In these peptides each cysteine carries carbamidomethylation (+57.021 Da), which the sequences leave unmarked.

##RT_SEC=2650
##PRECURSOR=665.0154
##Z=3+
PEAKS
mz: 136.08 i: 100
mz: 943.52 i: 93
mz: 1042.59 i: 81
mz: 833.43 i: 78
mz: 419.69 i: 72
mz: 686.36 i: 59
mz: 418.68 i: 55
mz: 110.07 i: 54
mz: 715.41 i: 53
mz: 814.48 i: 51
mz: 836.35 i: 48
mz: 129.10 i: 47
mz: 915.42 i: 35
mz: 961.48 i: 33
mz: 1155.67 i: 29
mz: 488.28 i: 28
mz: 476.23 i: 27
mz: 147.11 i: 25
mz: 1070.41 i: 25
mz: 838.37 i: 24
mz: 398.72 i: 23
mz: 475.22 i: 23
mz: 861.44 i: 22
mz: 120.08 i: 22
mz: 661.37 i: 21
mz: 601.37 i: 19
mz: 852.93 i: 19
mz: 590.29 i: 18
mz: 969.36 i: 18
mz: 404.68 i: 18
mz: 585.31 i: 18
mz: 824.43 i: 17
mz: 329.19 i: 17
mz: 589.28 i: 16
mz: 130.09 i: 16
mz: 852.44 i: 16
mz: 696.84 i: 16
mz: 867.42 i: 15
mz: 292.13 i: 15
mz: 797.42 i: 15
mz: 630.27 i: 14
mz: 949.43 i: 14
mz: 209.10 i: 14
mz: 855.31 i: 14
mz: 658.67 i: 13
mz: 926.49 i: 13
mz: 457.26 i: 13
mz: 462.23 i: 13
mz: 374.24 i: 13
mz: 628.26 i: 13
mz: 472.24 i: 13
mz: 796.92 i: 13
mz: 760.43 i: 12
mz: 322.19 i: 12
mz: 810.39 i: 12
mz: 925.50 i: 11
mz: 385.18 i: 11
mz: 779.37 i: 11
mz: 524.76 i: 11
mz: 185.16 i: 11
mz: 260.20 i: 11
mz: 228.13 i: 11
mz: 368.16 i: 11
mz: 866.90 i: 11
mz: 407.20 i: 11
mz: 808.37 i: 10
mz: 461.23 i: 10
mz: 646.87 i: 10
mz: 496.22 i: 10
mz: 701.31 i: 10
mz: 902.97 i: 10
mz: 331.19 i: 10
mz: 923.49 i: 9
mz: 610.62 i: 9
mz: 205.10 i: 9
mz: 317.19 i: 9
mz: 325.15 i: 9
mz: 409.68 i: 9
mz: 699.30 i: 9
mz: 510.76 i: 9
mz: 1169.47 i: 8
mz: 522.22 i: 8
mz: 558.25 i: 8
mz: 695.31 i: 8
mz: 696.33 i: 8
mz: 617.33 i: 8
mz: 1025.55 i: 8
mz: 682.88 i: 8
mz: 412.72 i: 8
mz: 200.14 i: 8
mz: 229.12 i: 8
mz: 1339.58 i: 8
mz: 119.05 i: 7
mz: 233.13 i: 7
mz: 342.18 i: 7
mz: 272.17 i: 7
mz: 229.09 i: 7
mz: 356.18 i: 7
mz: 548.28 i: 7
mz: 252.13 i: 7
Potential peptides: {"(ac)-TKENDAHLVEVNLNNIK": "very strong, 99%"}
Modified residues: acetylation on the N-terminus; Chemical formula: C85H141N25O30; Error: -1.6 ppm; Bond coverage: 15 of 16; Protein's organism: Homo sapiens; Neutral mass: 1992.024 Da; Stretches of unproven order: N4-D5
Fragment assignments: immonium H at 110.07, y1-H2O at 129.10, y1-NH3 at 130.09, y1 at 147.11, NL-CO internal at 200.14, AH internal at 209.10, NL internal at 228.13, NN internal at 229.09, VE internal at 229.12, y2 at 260.20, AHL internal at 322.19, NLN internal at 342.18, y3 at 374.24, b7(2+) at 419.69, b8(2+) at 476.23, y4 at 488.28, b10(2+) at 590.29, y5 at 601.37, y16(3+) at 617.33, b5 at 630.27, y11(2+) at 646.87, b12(2+) at 696.84, b6 at 701.31, y6 at 715.41, y14(2+) at 796.92, y14(2+)+i at 797.42, y7 at 814.48, b7 at 838.37, y15-H2O(2+) at 852.44, y15-NH3(2+) at 852.93, y15(2+) at 861.44, b15(2+) at 867.42, y8-NH3 at 926.49, y8 at 943.52, y9-NH3 at 1025.55, y9 at 1042.59, y10 at 1155.67

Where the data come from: Sample origin: Homo sapiens. The sample was digested using trypsin. Fragment ions were generated by HCD.